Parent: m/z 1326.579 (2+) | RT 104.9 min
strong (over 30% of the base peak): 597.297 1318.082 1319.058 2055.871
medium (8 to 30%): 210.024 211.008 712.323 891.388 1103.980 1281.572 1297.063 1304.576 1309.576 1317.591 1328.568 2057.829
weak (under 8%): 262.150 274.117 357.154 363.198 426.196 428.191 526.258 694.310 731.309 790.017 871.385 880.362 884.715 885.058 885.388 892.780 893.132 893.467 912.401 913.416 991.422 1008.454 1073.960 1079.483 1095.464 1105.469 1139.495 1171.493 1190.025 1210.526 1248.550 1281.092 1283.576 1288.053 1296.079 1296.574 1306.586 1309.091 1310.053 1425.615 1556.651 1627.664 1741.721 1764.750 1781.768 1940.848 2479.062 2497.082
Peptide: SWTAPQAEHAMDC(+57.02)VRAEDAYTSR
P(correct): 99%
PTMs: carbamidomethylation on C13
Molecular formula: C110H166N34O39S2
Bond coverage: 14 of 22
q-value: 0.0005
Cleavage: one end was not made by the enzyme
Peak identities: 262.15 is y2; 274.12 is b2; 357.15 is b3-18; 363.20 is y3; 426.20 is int PQAE; 428.19 is b4-18; 526.26 is y4; 597.30 is y5; 694.31 is y6-18; 712.32 is y6; 871.39 is b8; 891.39 is y15^2; 912.40 is y8; 991.42 is y17^2; 1008.45 is b9; 1079.48 is b10; 1095.46 is y19-17^2; 1103.98 is y19^2; 1139.50 is y20^2; 1190.03 is y21^2; 1210.53 is b11; 1309.58 is y11-18; 1317.59 is precursor-18^2; 1318.08 is precursor-17^2; 1425.62 is y12-17; 1556.65 is y13-17; 1627.66 is y14-17; 1764.75 is y15-17; 1781.77 is y15; 1940.85 is b17; 2055.87 is b18

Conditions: Species in the dataset: Homo sapiens and Mus musculus. Enzyme used for proteolysis: trypsin. Recorded on Q Exactive.